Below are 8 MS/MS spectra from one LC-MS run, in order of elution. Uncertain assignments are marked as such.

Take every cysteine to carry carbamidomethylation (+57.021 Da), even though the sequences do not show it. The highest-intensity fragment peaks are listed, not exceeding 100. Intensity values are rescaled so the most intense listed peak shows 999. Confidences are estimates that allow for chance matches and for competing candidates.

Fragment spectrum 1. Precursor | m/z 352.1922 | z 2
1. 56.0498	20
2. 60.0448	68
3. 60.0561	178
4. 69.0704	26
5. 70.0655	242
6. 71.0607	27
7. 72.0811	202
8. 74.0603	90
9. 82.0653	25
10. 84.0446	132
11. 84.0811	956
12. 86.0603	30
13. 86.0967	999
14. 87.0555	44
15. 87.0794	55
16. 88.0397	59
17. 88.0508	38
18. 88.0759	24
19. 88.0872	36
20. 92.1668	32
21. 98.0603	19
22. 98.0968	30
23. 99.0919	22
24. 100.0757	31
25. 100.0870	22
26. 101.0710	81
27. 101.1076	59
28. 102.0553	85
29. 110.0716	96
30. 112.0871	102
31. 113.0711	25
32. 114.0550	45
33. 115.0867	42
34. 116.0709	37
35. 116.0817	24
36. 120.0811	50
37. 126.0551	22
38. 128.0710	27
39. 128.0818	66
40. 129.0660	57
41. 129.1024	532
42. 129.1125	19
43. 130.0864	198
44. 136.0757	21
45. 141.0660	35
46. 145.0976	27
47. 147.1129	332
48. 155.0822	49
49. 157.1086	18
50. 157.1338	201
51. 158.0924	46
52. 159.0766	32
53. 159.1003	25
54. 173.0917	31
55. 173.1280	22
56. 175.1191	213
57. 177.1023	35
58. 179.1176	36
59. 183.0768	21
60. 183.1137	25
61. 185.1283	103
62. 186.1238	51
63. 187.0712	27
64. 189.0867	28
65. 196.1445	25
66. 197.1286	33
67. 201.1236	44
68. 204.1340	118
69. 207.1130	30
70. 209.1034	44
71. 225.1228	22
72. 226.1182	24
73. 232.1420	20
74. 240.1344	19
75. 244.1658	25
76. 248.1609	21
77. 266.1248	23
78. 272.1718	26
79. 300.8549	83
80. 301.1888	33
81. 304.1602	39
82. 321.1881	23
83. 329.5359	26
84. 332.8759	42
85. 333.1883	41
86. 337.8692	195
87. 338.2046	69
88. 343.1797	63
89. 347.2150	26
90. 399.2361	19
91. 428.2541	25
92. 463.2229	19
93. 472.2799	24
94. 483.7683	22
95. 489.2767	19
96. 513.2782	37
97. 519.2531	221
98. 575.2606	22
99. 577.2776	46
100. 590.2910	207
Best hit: unknown

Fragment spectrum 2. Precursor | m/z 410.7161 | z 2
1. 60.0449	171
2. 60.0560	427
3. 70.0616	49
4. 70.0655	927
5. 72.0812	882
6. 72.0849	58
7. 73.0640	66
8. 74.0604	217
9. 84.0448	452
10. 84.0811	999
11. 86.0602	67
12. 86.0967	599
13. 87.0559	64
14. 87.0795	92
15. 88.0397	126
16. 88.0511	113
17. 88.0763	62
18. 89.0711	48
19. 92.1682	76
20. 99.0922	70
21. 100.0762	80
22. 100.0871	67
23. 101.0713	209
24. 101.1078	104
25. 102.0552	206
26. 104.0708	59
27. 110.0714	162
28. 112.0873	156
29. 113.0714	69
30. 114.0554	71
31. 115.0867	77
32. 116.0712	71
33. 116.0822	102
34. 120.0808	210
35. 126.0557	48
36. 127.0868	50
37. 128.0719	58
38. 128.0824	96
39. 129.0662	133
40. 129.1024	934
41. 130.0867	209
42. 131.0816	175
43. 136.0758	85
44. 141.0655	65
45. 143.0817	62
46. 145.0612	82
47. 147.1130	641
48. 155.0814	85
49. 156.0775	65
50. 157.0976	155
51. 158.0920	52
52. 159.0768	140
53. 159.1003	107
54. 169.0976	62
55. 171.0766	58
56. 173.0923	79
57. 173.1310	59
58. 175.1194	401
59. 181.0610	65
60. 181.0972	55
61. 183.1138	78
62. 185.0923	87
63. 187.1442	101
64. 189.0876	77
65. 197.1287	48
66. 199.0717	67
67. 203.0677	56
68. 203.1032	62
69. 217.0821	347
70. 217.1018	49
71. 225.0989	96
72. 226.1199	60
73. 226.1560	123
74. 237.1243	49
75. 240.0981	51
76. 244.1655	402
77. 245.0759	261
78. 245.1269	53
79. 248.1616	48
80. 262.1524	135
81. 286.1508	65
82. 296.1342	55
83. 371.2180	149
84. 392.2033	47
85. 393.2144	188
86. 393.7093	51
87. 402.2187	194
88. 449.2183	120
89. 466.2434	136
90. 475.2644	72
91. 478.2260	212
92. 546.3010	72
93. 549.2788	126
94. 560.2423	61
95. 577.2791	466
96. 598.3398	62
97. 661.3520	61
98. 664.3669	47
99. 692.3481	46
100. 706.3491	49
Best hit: no confident match

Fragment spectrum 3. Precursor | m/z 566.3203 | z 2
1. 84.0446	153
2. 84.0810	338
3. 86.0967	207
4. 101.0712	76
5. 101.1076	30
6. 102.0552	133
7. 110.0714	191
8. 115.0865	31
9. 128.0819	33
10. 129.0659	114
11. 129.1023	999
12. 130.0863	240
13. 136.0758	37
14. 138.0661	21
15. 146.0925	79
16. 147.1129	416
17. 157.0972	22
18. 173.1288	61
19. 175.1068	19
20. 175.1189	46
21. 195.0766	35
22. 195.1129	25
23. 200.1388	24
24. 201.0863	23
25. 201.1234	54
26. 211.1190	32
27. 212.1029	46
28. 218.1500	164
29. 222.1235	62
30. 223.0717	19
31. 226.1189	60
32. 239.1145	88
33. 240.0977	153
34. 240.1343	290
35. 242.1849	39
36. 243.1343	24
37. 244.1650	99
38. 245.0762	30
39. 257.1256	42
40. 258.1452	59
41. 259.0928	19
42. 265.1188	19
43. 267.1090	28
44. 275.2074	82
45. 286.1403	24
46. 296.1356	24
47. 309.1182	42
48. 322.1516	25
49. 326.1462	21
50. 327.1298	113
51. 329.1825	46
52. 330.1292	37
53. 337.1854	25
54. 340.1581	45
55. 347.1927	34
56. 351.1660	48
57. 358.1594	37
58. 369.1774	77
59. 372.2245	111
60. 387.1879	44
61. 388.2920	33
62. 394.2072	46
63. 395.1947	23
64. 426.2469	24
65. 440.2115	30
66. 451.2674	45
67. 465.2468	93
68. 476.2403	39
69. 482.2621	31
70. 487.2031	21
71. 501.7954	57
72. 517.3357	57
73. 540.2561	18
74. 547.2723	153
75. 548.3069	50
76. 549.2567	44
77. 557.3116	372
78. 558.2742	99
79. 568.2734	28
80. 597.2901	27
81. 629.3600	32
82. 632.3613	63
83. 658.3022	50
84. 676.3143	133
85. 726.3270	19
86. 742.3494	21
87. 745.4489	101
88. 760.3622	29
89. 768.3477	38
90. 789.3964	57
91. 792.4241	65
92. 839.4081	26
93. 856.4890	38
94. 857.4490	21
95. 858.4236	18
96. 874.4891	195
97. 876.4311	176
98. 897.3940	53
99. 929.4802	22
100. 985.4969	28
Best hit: EKELDELKK
Posterior probability: 0.99
Next best: none found
Calculated monoisotopic mass: 1130.6183 Da
Explained intensity: 51%
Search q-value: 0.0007
From protein: Sodium/potassium-transporting ATPase subunit alpha-2 (Atp1a2, Q6PIE5)
Protein's organism: Mus musculus
What each peak is:
- 84.04: E-H2O immonium
- 84.08: K-NH3 immonium
- 86.10: L/I immonium
- 101.11: K immonium
- 102.06: a1
- 129.10: y1-H2O
- 130.09: y1-NH3
- 147.11: y1
- 240.13: b2-H2O
- 258.15: b2
- 275.21: y2
- 358.16: ELD internal
- 369.18: b3-H2O
- 387.19: b3
- 388.29: y3
- 482.26: b4-H2O
- 487.20: ELDE internal
- 501.80: y8 2+
- 517.34: y4
- 557.31: precursor-H2O 2+
- 597.29: b5-H2O
- 632.36: y5
- 726.33: b6-H2O
- 745.45: y6
- 839.41: b7-H2O
- 874.49: y7
Looks chimeric with: TTHYGSLPQK (2+, m/z 566.29): y3 372.22, y6 629.36, b7 760.36, y7 792.42, y8 929.48

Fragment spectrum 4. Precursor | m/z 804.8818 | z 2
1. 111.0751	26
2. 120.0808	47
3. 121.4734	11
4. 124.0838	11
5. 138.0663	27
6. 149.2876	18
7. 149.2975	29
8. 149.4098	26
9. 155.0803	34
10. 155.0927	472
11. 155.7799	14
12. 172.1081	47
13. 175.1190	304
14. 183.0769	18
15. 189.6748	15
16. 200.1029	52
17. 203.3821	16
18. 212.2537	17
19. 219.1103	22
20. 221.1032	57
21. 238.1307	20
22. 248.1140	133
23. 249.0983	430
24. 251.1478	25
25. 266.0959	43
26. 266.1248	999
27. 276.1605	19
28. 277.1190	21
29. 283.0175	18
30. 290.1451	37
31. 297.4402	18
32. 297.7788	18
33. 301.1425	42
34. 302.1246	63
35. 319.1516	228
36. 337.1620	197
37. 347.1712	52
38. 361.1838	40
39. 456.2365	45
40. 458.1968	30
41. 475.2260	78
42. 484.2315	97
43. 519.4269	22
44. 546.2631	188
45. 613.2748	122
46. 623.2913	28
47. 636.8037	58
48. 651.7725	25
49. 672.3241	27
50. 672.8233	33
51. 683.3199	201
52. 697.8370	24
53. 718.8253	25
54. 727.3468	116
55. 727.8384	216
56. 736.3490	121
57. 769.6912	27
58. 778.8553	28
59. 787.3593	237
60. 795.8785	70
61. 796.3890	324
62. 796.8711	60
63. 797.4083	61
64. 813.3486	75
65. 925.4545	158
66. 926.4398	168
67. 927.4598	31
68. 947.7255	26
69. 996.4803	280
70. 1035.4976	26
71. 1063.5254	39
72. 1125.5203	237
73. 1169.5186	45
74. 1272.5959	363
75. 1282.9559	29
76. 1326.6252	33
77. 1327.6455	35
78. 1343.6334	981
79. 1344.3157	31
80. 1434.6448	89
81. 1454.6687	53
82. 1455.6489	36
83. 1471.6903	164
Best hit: HQAFEAELHANADR
Posterior probability: 0.99
Next best: none found
Calculated monoisotopic mass: 1607.7441 Da
Explained intensity: 75%
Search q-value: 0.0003
From protein: Spectrin alpha chain, non-erythrocytic 1 (Sptan1, P16546)
Protein's organism: Mus musculus
What each peak is:
- 120.08: F immonium
- 172.11: QA-CO internal
- 175.12: y1
- 200.10: QA internal
- 238.13: a2
- 248.11: b2-H2O
- 249.10: b2-NH3
- 251.15: LH internal
- 266.12: b2
- 277.12: FE internal
- 290.15: y2
- 319.15: b3-H2O
- 337.16: b3
- 347.17: QAF internal
- 361.18: y3
- 456.24: a4
- 458.20: y4-NH3
- 475.23: y4
- 484.23: b4
- 546.26: y5
- 613.27: b5
- 636.80: y11 2+
- 672.32: y12 2+
- 672.82: y12 2+ iso1
- 683.32: y6
- 727.35: y13-H2O 2+
- 727.84: y13-NH3 2+
- 736.35: y13 2+
- 795.88: precursor-H2O 2+
- 813.35: b7
- 925.45: y8
- 926.44: b8
- 996.48: y9
- 1125.52: y10
- 1272.60: y11
- 1326.63: y12-NH3
- 1343.63: y12
- 1434.64: b13
- 1454.67: y13-NH3
- 1471.69: y13

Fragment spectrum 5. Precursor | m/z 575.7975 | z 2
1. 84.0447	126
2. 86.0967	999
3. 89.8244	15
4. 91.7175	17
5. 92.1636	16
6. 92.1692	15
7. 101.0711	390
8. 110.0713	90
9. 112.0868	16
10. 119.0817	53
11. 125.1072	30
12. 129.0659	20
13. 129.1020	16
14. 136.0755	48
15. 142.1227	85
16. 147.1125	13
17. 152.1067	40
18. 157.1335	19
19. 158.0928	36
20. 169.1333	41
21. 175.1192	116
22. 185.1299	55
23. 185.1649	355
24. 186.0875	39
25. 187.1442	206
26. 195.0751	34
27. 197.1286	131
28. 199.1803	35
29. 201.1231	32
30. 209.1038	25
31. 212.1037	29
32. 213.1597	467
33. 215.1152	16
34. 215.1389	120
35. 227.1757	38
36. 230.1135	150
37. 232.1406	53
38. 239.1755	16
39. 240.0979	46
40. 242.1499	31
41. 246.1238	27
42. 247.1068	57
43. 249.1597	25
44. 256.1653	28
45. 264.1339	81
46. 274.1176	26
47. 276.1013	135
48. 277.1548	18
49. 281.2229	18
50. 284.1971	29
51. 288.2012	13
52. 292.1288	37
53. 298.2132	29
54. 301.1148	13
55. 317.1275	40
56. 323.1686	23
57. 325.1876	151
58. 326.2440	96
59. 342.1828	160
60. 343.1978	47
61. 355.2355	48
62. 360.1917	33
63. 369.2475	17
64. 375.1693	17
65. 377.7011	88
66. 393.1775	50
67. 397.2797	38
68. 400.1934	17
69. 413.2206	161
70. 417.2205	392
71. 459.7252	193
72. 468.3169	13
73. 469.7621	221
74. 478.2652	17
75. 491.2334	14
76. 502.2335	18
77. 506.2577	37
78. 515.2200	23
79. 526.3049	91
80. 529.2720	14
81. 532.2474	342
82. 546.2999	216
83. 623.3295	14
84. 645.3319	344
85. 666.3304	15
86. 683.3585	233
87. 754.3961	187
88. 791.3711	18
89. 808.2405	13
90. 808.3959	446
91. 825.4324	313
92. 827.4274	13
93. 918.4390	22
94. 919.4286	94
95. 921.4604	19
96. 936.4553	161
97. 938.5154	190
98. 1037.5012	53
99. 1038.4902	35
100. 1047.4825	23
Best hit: LTQYIDGQGR
Posterior probability: 0.90
Next best: none found
Calculated monoisotopic mass: 1149.5778 Da
Explained intensity: 54%
What each peak is:
- 84.04: Q-NH3 immonium
- 86.10: L/I immonium
- 101.07: Q immonium
- 112.09: R-NH3 immonium
- 136.08: Y immonium
- 158.09: y1-NH3
- 175.12: y1
- 186.09: GQ internal
- 187.14: a2
- 197.13: b2-H2O
- 212.10: TQ-H2O internal
- 215.12: y2-NH3
- 215.14: b2
- 230.11: TQ internal
- 232.14: y2
- 249.16: YI-CO internal
- 264.13: QY-CO internal
- 277.15: YI internal
- 292.13: QY internal
- 301.11: DGQ internal
- 323.17: y6 2+
- 325.19: b3-H2O
- 343.20: b3
- 375.17: TQY-H2O internal
- 393.18: TQY internal
- 400.19: y4-NH3
- 417.22: y4
- 459.73: y8-H2O 2+
- 478.27: a4
- 506.26: b4
- 515.22: y5-NH3
- 532.25: y5
- 645.33: y6
- 791.37: y7-NH3
- 808.40: y7
- 918.44: y8-H2O
- 919.43: y8-NH3
- 936.46: y8
- 1037.50: y9
Looks chimeric with: VLIAAHGNSLR (2+, m/z 575.84): b2 213.16, y2 288.20, b3 326.24, b4 397.28, b5 468.32, y5 546.30, y6 683.36, y7 754.40, y8 825.43, y9 938.52

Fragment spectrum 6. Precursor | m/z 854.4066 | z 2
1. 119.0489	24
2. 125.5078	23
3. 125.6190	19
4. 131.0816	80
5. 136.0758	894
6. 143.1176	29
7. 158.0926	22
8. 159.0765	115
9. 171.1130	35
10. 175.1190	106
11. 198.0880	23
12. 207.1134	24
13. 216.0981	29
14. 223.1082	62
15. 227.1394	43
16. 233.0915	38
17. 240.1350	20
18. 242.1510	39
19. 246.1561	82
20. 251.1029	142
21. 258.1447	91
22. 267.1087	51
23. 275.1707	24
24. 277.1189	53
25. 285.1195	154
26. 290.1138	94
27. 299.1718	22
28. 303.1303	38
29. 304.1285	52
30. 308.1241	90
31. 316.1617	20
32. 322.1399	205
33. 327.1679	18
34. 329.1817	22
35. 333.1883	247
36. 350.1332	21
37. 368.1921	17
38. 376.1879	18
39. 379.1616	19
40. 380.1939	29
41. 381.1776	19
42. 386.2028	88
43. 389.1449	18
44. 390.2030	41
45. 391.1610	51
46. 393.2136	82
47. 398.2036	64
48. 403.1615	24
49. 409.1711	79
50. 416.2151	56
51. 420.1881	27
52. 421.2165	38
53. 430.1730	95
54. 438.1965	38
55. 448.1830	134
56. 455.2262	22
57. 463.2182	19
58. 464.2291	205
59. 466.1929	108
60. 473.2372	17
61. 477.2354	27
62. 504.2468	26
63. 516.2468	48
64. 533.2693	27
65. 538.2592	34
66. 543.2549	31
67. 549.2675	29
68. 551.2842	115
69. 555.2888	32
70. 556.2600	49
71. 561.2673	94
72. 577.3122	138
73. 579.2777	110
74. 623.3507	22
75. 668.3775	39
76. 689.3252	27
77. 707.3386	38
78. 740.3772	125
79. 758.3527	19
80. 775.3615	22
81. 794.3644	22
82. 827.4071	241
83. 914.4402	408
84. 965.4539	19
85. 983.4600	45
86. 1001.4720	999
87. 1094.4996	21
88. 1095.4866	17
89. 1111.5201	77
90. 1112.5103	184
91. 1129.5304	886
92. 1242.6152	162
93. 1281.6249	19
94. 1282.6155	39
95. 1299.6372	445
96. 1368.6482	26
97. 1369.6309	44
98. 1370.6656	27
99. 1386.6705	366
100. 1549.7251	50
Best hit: SAYSGLQSSSYLMSAR
Posterior probability: 0.99
Next best: none found
Calculated monoisotopic mass: 1706.7934 Da
Explained intensity: 87%
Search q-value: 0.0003
From protein: Neurofilament light polypeptide (Nefl, P08551)
Protein's organism: Mus musculus
What each peak is:
- 131.08: a2
- 136.08: Y immonium
- 143.12: GL-CO internal
- 158.09: y1-NH3
- 159.08: b2
- 171.11: GL internal
- 175.12: y1
- 198.09: QS-H2O internal
- 216.10: QS internal
- 223.11: YS-CO internal
- 233.09: YS-H2O internal
- 240.14: SGL-H2O internal
- 242.15: LQ internal
- 246.16: y2
- 251.10: YS internal
- 258.14: SGL internal
- 285.12: QSS-H2O internal
- 290.11: YSG-H2O internal
- 299.17: GLQ internal
- 303.13: QSS internal
- 304.13: b3-H2O
- 308.12: YSG internal
- 316.16: y3-NH3
- 322.14: b3
- 329.18: LQS internal
- 333.19: y3
- 379.16: AYSG internal
- 381.18: a4
- 386.20: SGLQ internal
- 391.16: b4-H2O
- 409.17: b4
- 416.22: LQSS internal
- 438.20: a5
- 448.18: b5-H2O
- 464.23: y4
- 466.19: b5
- 551.28: a6
- 556.26: y10-H2O 2+
- 561.27: b6-H2O
- 577.31: y5
- 579.28: b6
- 689.33: b7-H2O
- 707.34: b7
- 740.38: y6
- 794.36: b8
- 827.41: y7
- 914.44: y8
- 983.46: y9-H2O
- 1001.47: y9
- 1111.52: y10-H2O
- 1112.51: y10-NH3
- 1129.53: y10
- 1242.62: y11
- 1281.62: y12-H2O
- 1282.62: y12-NH3
- 1299.64: y12
- 1368.65: y13-H2O
- 1369.63: y13-NH3
- 1386.67: y13
- 1549.73: y14

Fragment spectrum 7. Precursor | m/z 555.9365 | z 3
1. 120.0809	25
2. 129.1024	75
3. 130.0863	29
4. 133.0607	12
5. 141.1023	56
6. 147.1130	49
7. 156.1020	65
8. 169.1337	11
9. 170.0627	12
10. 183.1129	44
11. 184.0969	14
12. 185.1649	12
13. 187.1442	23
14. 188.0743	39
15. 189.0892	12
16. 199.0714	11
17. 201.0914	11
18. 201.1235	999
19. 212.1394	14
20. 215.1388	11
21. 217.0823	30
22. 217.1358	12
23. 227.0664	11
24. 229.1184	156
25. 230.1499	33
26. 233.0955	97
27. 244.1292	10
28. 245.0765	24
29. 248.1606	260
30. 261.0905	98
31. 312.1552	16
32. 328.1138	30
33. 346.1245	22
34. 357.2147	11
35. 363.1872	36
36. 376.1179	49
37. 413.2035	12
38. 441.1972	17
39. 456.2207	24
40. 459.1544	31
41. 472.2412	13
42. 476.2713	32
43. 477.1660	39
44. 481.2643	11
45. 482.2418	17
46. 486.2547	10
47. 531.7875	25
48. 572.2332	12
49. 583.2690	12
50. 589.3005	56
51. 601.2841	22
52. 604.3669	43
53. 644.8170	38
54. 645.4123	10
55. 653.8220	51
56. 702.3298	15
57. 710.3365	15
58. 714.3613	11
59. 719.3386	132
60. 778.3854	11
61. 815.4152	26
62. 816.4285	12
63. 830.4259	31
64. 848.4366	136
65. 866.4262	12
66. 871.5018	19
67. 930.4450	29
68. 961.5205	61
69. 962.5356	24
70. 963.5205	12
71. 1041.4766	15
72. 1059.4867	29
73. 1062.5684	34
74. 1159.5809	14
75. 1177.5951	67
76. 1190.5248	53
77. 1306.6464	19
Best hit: DIMEDTIEDKLDTK
Posterior probability: 0.99
Next best: none found
Calculated monoisotopic mass: 1664.7815 Da
Explained intensity: 80%
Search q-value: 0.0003
From protein: Syntaxin-binding protein 1 (Stxbp1, O08599)
Protein's organism: Mus musculus
What each peak is:
- 129.10: y1-H2O
- 130.09: y1-NH3
- 147.11: y1
- 187.14: TI-CO internal
- 199.07: DT-H2O internal
- 201.12: a2
- 215.14: TI internal
- 217.08: DT internal
- 227.07: ED-H2O internal
- 229.12: b2
- 230.15: y2-H2O
- 233.10: ME-CO internal
- 244.13: DK internal
- 245.08: ED internal
- 248.16: y2
- 261.09: ME internal
- 328.11: EDT-H2O internal
- 346.12: EDT internal
- 357.21: DKL internal
- 363.19: y3
- 376.12: MED internal
- 472.24: DKLD internal
- 476.27: y4
- 477.17: MEDT internal
- 481.26: y8 2+
- 486.25: IEDK internal
- 531.79: y9 2+
- 589.30: y10 2+
- 604.37: y5
- 644.82: y11-H2O 2+
- 653.82: y11 2+
- 710.34: y12-H2O 2+
- 719.34: y12 2+
- 830.43: y7-H2O
- 848.44: y7
- 961.52: y8
- 1062.57: y9
- 1159.58: y10-H2O
- 1177.60: y10
- 1190.52: b10
- 1306.65: y11

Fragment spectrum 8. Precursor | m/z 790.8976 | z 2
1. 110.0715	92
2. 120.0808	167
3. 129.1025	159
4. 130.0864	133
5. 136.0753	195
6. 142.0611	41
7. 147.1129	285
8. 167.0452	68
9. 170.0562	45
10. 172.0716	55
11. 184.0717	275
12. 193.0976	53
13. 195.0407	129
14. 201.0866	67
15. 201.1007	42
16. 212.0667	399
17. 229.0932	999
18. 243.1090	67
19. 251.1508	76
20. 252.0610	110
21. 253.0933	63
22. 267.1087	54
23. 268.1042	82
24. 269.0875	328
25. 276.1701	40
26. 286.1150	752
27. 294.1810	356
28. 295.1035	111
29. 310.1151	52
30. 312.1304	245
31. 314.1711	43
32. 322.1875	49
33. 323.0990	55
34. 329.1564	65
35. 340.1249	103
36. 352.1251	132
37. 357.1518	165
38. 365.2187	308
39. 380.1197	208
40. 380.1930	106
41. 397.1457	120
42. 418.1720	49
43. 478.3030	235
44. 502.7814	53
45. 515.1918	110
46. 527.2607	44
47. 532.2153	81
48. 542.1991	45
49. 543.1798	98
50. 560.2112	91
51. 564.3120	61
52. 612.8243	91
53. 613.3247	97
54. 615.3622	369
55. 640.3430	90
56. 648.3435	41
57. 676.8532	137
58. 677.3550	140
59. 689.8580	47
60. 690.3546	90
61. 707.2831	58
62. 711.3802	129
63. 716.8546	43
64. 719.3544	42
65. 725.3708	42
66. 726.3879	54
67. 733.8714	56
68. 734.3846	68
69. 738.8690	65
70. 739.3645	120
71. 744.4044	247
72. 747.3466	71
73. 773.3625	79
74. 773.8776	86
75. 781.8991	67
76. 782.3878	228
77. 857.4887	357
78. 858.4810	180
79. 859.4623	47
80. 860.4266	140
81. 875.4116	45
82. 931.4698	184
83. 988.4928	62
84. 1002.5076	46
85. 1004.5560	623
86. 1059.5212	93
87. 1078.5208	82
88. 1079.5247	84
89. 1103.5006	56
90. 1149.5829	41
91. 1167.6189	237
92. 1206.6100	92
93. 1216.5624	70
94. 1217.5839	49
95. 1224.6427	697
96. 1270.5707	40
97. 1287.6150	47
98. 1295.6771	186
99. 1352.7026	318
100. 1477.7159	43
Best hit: NNGAGYFLEHLAFK
Posterior probability: 0.99
Next best: none found
Calculated monoisotopic mass: 1579.7783 Da
Explained intensity: 69%
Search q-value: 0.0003
From protein: Cytochrome b-c1 complex subunit 1, mitochondrial (Uqcrc1, Q9CZ13)
Protein's organism: Mus musculus
What each peak is:
- 110.07: H immonium
- 120.08: F immonium
- 129.10: y1-H2O
- 130.09: y1-NH3
- 136.08: Y immonium
- 147.11: y1
- 172.07: NG internal
- 201.10: a2
- 212.07: b2-NH3
- 229.09: b2
- 243.11: NGA internal
- 251.15: HL internal
- 267.11: EH internal
- 268.10: b3-H2O
- 269.09: b3-NH3
- 276.17: y2-H2O
- 286.12: b3
- 294.18: y2
- 322.19: HLA internal
- 329.16: a4
- 340.12: b4-NH3
- 357.15: b4
- 365.22: y3
- 380.19: LEH internal
- 397.15: b5-NH3
- 478.30: y4
- 502.78: y8 2+
- 527.26: FLEH internal
- 560.21: b6-NH3
- 612.82: y10 2+
- 613.32: y10 2+ iso1
- 615.36: y5
- 648.34: y11 2+
- 676.85: y12 2+
- 677.36: y12 2+ iso1
- 707.28: b7-NH3
- 726.39: y6-H2O
- 733.87: y13 2+
- 744.40: y6
- 781.90: precursor-H2O 2+
- 782.39: precursor-NH3 2+
- 857.49: y7
- 1004.56: y8
- 1103.50: b10
- 1167.62: y9
- 1224.64: y10
- 1287.62: b12
- 1295.68: y11
- 1352.70: y12

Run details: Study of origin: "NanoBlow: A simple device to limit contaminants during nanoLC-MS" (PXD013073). The sample derives from Mus musculus. The sample: material: brain tryptic digest; dose: 500 ng peptide injected. Proteins were digested with trypsin. The mass spectrometer used was Q Exactive, with HCD as the fragmentation method.